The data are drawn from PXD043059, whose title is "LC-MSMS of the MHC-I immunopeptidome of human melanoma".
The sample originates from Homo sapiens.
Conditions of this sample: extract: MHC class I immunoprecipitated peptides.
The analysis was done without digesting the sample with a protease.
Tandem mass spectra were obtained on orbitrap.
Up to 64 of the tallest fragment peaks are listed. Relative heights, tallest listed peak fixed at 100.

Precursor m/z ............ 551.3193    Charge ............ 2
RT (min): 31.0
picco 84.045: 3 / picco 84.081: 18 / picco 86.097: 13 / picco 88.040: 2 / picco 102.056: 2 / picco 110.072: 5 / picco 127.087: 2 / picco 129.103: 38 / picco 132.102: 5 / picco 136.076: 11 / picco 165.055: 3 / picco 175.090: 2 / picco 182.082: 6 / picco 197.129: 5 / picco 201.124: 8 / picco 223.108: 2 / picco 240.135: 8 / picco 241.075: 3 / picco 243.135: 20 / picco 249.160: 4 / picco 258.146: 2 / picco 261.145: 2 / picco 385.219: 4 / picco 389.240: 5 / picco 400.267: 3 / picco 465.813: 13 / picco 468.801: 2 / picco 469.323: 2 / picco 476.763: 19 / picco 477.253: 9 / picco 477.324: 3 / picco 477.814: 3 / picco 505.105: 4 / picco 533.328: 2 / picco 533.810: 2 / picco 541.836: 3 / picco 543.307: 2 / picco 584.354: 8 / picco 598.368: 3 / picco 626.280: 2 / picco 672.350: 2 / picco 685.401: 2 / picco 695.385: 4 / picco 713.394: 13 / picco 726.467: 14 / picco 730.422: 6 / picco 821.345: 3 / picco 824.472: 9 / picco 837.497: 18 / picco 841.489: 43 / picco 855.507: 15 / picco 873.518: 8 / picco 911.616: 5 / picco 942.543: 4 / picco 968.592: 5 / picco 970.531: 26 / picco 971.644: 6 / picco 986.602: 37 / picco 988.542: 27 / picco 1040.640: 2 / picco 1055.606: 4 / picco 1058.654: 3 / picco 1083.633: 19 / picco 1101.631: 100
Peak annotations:
precursor 1101.63
b7 841.49
y8 986.60
b8 970.53
y2-H2O 243.14
b8-H2O^2+ 476.76
K-NH3 immonium 84.08
y7-H2O 855.51
L/I immonium 86.10
b6 713.39
b8-NH3^2+ 477.25
y7 873.52
a2 201.12
b5 584.35
int(KE-H2O) 240.14
y3 389.24
y8-H2O 968.59
y1 132.10
b6-H2O 695.39
b3 385.22
a8 942.54
E-H2O immonium 84.05
E immonium 102.06
y2 261.15
a6 685.40
int(KE) 258.15
int(IRAK) 469.32
a1 88.04
Shortlist:
* DIRAKEKEL (confidence 99%)
PTMs: none
Chemical formula: C47H84N14O16
Precursor mass error: +4.6 ppm
Intensity explained: 62%
Bonds covered: 7 of 8
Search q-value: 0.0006
Source protein: Ribosomal RNA processing protein 36 homolog (RRP36, Q96EU6)
Position in protein: 143-151
Order taken from the database: A4-K5